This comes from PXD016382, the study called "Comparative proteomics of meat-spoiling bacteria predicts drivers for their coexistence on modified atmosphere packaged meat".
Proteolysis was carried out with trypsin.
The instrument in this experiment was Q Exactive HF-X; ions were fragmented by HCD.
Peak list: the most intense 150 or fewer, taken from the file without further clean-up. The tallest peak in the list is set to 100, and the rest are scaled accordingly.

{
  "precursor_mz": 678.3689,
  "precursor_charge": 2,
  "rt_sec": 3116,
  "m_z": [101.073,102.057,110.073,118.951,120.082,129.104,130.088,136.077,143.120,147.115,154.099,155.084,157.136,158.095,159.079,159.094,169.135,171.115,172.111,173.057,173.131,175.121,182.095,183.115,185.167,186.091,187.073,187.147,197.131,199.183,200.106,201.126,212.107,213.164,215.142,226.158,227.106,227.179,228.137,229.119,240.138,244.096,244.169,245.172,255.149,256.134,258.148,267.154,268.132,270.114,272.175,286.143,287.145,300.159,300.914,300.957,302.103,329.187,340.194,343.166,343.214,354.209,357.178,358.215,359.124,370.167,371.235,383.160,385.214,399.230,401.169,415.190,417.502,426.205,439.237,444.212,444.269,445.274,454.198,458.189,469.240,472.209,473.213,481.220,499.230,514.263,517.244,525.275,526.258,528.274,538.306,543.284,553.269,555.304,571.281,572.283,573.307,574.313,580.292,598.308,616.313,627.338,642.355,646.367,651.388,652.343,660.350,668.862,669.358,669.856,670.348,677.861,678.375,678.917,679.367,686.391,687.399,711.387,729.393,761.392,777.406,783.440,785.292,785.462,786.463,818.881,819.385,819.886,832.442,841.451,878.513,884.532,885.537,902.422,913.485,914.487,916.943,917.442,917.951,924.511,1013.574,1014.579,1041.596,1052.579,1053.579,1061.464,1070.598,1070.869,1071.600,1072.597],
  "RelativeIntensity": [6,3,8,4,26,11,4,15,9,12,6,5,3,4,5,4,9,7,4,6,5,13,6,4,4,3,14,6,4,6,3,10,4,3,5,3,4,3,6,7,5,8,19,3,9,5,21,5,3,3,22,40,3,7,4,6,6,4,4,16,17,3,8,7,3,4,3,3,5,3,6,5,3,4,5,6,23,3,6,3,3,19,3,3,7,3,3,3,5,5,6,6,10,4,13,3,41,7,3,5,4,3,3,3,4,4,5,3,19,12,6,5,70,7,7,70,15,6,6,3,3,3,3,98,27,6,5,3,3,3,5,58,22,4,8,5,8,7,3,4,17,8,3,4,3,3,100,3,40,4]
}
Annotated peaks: 175.121 (y1), 272.175 (y2), 343.214 (y3), 573.307 (y5), 686.391 (y6), 785.462 (y7), 884.532 (y8), 1013.574 (y9), 1070.598 (y10), 173.057 (b2), 286.143 (b3), 343.166 (b4), 472.209 (b5), 571.281 (b6), 670.348 (b7), 783.440 (b8), 158.095 (y1-NH3), 255.149 (y2-NH3), 1052.579 (y10-H2O), 268.132 (b3-H2O), 454.198 (b5-H2O), 553.269 (b6-H2O), 652.343 (b7-H2O), 258.148 (a3), 444.212 (a5), 543.284 (a6), 642.355 (a7), 678.375 (precursor++), 143.120 (int. GI-CO), 159.079 (int. GE-CO), 171.115 (int. GI), 185.167 (int. VL-CO), 187.073 (int. GE), 201.126 (int. EV-CO), 213.164 (int. VL), 228.137 (int. GIG), 229.119 (int. EV), 300.159 (int. IGE), 385.214 (int. GEVV), 399.230 (int. IGEV), 102.057 (imm(E)), 287.145 (b3 iso1), 473.213 (b5 iso1), 572.283 (b6 iso1), 574.313 (y5 iso1), 687.399 (y6 iso1), 786.463 (y7 iso1), 885.537 (y8 iso1), 1014.579 (y9 iso1), 1053.579 (y10-H2O iso1), 1071.600 (y10 iso1), 1072.597 (y10 iso2)
Candidates, best first:
1. N[Deamidated]GIGEVVLETAPR (confidence 0.99)
Precursor mass error: +10.3 ppm
Protein match: Nucleoside hydrolase (KII88_02195, A0AB35FXG2)
Organism: Leuconostoc gelidum
Neutral mass: 1354.723 Da
Order not fixed by the main ion series: N1-G2, E9-T10